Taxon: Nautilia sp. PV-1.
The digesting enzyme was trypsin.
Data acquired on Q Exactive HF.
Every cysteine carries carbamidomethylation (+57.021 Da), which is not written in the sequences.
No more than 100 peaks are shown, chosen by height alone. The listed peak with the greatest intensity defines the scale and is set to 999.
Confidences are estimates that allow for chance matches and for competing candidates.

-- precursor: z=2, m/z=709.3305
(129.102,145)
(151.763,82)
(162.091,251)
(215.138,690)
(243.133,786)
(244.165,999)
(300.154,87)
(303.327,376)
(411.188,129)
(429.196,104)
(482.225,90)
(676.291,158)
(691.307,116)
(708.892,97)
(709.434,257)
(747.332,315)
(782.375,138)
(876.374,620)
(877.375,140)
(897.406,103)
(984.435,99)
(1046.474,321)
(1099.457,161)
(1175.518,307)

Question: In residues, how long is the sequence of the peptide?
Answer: Residues: 13.

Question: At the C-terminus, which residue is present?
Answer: K, that is, lysine.

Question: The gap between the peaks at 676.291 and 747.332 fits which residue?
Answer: The gap is 71.041, which matches alanine (A), residue mass 71.037.

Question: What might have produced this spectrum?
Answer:
1. IEEGIEAGEMDPK (0.99)

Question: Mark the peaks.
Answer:
mz,ion
244.165,y2
676.291,y6
747.332,y7
876.374,y8
1046.474,y10
1175.518,y11
243.133,b2
429.196,b4
129.102,y1-H2O
411.188,b4-H2O
215.138,a2
300.154,int. EGI
877.375,y8 isotope